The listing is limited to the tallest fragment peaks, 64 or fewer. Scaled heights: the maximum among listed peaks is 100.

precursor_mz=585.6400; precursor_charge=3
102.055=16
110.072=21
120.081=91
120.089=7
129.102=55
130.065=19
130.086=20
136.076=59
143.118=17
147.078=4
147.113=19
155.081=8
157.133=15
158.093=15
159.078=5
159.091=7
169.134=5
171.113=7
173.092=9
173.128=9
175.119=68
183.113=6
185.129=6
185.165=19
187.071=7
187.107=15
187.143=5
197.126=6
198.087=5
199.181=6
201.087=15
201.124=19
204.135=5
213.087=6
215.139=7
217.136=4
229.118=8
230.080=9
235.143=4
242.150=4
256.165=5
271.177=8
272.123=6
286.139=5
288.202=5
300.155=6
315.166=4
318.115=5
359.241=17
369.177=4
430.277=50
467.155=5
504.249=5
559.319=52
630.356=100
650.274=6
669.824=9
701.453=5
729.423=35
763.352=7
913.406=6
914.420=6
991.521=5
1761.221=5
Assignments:
y1+: 175.119
y2+: 288.202
y3+: 359.241
y4+: 430.277
y5+: 559.319
y6+: 630.356
y7+: 729.423
b8+: 913.406
y1-NH3+: 158.093
y2-NH3+: 271.177
a2+: 185.165
VA-CO internal: 143.118
AL-CO internal: 157.133
DA-CO internal: 159.078
VA internal: 171.113
AE-CO internal: 173.092
AL internal: 185.129
DA internal: 187.071
AE internal: 201.087
AAL internal: 256.165
AEA internal: 272.123
DAL internal: 300.155
M(ox)GFD internal: 467.155
imm(E): 102.055
imm(F): 120.081
imm(Y): 136.076
Assignment: LVYM(ox)GFDALVAEAALR 90%
Precursor error: -5.2 ppm | Neutral mass: 1753.898 Da

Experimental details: Sample source (organism): Homo sapiens. Recorded for this sample: material: primary fibroblasts; treatment: untreated control; extract: cytoplasmic fraction; method: LC-MS/MS data-dependent, Q Exactive, label-free. The proteins were cleaved with trypsin. Fragmentation type: HCD.